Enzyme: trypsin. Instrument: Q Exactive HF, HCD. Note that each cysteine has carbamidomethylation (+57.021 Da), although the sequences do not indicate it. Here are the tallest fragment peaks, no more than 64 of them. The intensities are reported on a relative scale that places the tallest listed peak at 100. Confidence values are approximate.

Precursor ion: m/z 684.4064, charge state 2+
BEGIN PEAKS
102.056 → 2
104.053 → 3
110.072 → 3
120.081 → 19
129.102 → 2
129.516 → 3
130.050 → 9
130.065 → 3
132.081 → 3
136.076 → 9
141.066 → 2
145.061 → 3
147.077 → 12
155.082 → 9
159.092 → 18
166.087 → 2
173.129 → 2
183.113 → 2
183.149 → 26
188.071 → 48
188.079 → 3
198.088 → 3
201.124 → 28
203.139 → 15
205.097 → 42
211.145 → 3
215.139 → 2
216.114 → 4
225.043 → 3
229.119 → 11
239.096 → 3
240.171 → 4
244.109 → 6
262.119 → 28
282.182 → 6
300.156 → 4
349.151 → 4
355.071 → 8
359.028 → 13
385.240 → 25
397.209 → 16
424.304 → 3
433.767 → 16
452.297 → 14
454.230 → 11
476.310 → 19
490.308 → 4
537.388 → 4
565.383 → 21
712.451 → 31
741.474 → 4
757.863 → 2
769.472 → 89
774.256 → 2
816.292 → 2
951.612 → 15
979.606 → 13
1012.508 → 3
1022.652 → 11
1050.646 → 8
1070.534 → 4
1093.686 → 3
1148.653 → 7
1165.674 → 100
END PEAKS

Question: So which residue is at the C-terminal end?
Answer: It is alanine (A).

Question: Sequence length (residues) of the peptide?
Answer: 13 residues long.

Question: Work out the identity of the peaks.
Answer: {"1165.674": "b11", "769.472": "b7", "205.097": "FG internal", "712.451": "b6", "201.124": "DI-CO internal", "183.149": "PI-CO internal", "385.240": "b7^2+", "565.383": "b5", "120.081": "imm(F)", "397.209": "PIAD internal", "433.767": "b8^2+", "203.139": "y2", "951.612": "a9", "452.297": "b4", "979.606": "b9", "1022.652": "a10", "229.119": "DI internal", "155.082": "GP internal", "1050.646": "b10", "1148.653": "b11-NH3", "282.182": "PIA internal", "537.388": "a5", "741.474": "a7", "490.308": "b9^2+", "300.156": "y3-H2O", "211.145": "PI internal", "424.304": "a4"}

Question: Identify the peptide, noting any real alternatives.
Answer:
1. RPVVLFGPIADIA, 0.99